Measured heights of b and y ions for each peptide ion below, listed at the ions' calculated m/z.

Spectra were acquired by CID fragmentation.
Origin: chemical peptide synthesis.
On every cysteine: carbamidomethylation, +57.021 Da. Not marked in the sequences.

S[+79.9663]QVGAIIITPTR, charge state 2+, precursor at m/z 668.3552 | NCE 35
BEGIN PEAKS
474.267 Th / 100 = y4
700.435 Th / 86 = y6
587.351 Th / 44 = y5
373.219 Th / 38 = y3
813.519 Th / 33 = y7
941.578 Th / 30 = y9
395.133 Th / 14 = b3
862.443 Th / 13 = b8
636.275 Th / 12 = b6
520.827 Th / 9 = y10^2+
884.556 Th / 9 = y8
963.491 Th / 8 = b9
523.191 Th / 7 = b5
1040.646 Th / 7 = y10
749.359 Th / 6 = b7
296.064 Th / 5 = b2
452.154 Th / 2 = b4
584.856 Th / 2 = y11^2+
END PEAKS

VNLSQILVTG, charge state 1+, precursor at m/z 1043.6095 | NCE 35
BEGIN PEAKS
867.530 Th / 100 = b8
968.578 Th / 46 = b9
768.461 Th / 33 = b7
655.377 Th / 9 = b6
542.293 Th / 2 = b5
414.235 Th / 1 = b4
END PEAKS

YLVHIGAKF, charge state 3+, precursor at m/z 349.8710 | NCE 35
BEGIN PEAKS
386.229 Th / 100 = y7^2+
442.771 Th / 41 = y8^2+
277.155 Th / 18 = b2
268.166 Th / 8 = y5^2+
422.240 Th / 8 = y4
336.695 Th / 7 = y6^2+
166.086 Th / 6 = y1
513.282 Th / 6 = b4
535.324 Th / 6 = y5
257.145 Th / 2 = b4^2+
313.687 Th / 2 = b5^2+
377.716 Th / 2 = b7^2+
365.218 Th / 1 = y3
END PEAKS

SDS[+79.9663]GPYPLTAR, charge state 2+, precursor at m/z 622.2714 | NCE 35
BEGIN PEAKS
557.341 Th / 100 = y5
347.204 Th / 27 = y3
817.457 Th / 22 = y7
874.478 Th / 17 = y8
687.202 Th / 14 = b6
437.743 Th / 11 = y8^2+
578.755 Th / 8 = y10^2+
246.156 Th / 7 = y2
720.404 Th / 7 = y6
897.339 Th / 6 = b8
409.232 Th / 5 = y7^2+
460.288 Th / 5 = y4
370.065 Th / 4 = b3
521.242 Th / 4 = y9^2+
524.139 Th / 4 = b5
203.066 Th / 2 = b2
427.086 Th / 2 = b4
998.387 Th / 2 = b9
1069.424 Th / 2 = b10
1041.476 Th / 1 = y9
END PEAKS

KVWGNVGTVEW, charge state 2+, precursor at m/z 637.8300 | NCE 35
BEGIN PEAKS
1070.563 Th / 100 = b10
941.520 Th / 89 = b9
684.383 Th / 43 = b6
535.785 Th / 38 = b10^2+
205.097 Th / 32 = y1
591.277 Th / 32 = y5
334.140 Th / 24 = y2
842.452 Th / 22 = b8
414.250 Th / 15 = b3
690.346 Th / 15 = y6
1047.489 Th / 15 = y9
861.410 Th / 13 = y8
433.208 Th / 10 = y3
585.314 Th / 9 = b5
741.404 Th / 6 = b7
228.171 Th / 4 = b2
471.271 Th / 4 = b4
534.256 Th / 4 = y4
804.389 Th / 2 = y7
END PEAKS

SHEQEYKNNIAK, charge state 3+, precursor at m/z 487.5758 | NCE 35
BEGIN PEAKS
425.743 Th / 100 = y7^2+
618.815 Th / 80 = y10^2+
611.242 Th / 48 = b5
482.199 Th / 27 = b4
225.098 Th / 25 = b2
559.320 Th / 19 = y5
657.807 Th / 18 = b11^2+
774.305 Th / 16 = b6
565.747 Th / 12 = b9^2+
554.293 Th / 9 = y9^2+
687.415 Th / 9 = y6
622.289 Th / 8 = b10^2+
354.141 Th / 7 = b3
445.277 Th / 5 = y4
508.725 Th / 5 = b8^2+
147.113 Th / 4 = y1
218.150 Th / 4 = y2
902.400 Th / 3 = b7
344.211 Th / 2 = y6^2+
850.478 Th / 2 = y7
331.234 Th / 1 = y3
END PEAKS

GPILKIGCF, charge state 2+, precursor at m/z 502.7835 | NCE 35
BEGIN PEAKS
737.401 Th / 100 = y6
624.317 Th / 79 = y5
381.250 Th / 32 = b4
268.166 Th / 31 = b3
850.486 Th / 26 = y7
496.222 Th / 17 = y4
839.481 Th / 16 = b8
326.117 Th / 14 = y2
622.429 Th / 13 = b6
425.746 Th / 12 = y7^2+
155.081 Th / 11 = b2
679.450 Th / 10 = b7
474.273 Th / 8 = y8^2+
166.086 Th / 7 = y1
383.138 Th / 7 = y3
420.244 Th / 4 = b8^2+
509.345 Th / 4 = b5
END PEAKS

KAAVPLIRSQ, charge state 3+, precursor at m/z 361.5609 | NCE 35
BEGIN PEAKS
503.294 Th / 100 = y4
467.298 Th / 52 = b5
234.108 Th / 35 = y2
370.245 Th / 33 = b4
390.210 Th / 27 = y3
580.382 Th / 24 = b6
252.150 Th / 19 = y4^2+
468.803 Th / 16 = b9^2+
290.694 Th / 13 = b6^2+
425.287 Th / 13 = b8^2+
347.237 Th / 11 = b7^2+
616.378 Th / 10 = y5
147.076 Th / 1 = y1
477.790 Th / 1 = y9^2+
END PEAKS

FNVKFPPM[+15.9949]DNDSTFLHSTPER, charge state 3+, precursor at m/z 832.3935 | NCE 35
BEGIN PEAKS
930.415 Th / 100 = y16^2+
704.814 Th / 56 = b12^2+
1117.531 Th / 29 = y19^2+
636.350 Th / 28 = b5
726.353 Th / 23 = y6
953.943 Th / 23 = b16^2+
1003.949 Th / 18 = y17^2+
589.294 Th / 17 = y5
702.331 Th / 16 = y12^2+
587.796 Th / 11 = y10^2+
759.845 Th / 11 = y13^2+
997.459 Th / 11 = b17^2+
489.282 Th / 10 = b4
733.403 Th / 10 = b6
1047.983 Th / 9 = b18^2+
1067.997 Th / 9 = y18^2+
502.262 Th / 7 = y4
755.338 Th / 7 = b13^2+
1092.518 Th / 7 = b9
1174.585 Th / 7 = y10
262.119 Th / 6 = b2
401.214 Th / 6 = y3
881.889 Th / 6 = y15^2+
986.505 Th / 6 = y8
1087.553 Th / 6 = y9
361.187 Th / 5 = b3
645.310 Th / 5 = y11^2+
661.298 Th / 5 = b11^2+
885.414 Th / 5 = b15^2+
1321.588 Th / 5 = b11
1518.682 Th / 5 = y13
493.756 Th / 4 = y8^2+
363.680 Th / 3 = y6^2+
367.205 Th / 3 = b6^2+
420.222 Th / 3 = y7^2+
544.280 Th / 3 = y9^2+
603.784 Th / 3 = b10^2+
977.491 Th / 3 = b8
1096.510 Th / 3 = b19^2+
1289.612 Th / 3 = y11
1403.655 Th / 3 = y12
245.145 Th / 2 = b4^2+
318.679 Th / 2 = b5^2+
839.437 Th / 2 = y7
1206.561 Th / 2 = b10
1509.668 Th / 2 = b13
1161.031 Th / 1 = b20^2+
END PEAKS